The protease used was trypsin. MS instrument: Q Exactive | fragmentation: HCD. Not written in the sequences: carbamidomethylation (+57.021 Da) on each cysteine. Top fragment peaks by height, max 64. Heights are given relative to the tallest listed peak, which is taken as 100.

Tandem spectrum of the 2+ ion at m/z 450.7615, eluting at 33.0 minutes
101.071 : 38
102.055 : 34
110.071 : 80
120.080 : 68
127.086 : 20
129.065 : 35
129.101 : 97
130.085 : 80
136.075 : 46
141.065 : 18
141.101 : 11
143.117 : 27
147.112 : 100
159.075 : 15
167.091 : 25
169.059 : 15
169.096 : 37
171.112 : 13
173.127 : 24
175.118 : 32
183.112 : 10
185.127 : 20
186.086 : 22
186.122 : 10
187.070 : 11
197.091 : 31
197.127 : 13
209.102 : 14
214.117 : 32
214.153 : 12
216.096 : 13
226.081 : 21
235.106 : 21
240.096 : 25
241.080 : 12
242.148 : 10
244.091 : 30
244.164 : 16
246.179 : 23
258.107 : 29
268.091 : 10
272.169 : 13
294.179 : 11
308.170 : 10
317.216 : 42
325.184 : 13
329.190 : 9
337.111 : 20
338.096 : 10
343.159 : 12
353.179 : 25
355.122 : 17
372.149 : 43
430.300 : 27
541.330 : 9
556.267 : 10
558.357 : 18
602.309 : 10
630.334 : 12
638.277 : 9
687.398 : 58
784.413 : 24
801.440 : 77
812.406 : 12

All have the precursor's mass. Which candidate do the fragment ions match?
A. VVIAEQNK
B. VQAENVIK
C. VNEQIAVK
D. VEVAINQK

C fits best.

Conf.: confident, 99%
Ion assignments: immonium Q 101.071; immonium E 102.055; y1-H2O 129.101; y1-NH3 130.085; y1 147.112; a2 186.122; b2-NH3 197.091; b2 214.117; y2 246.179; y3 317.216; b3 343.159; internal NEQ 372.149; y4 430.300; y5-NH3 541.330; y5 558.357; y6 687.398; y7-NH3 784.413; y7 801.440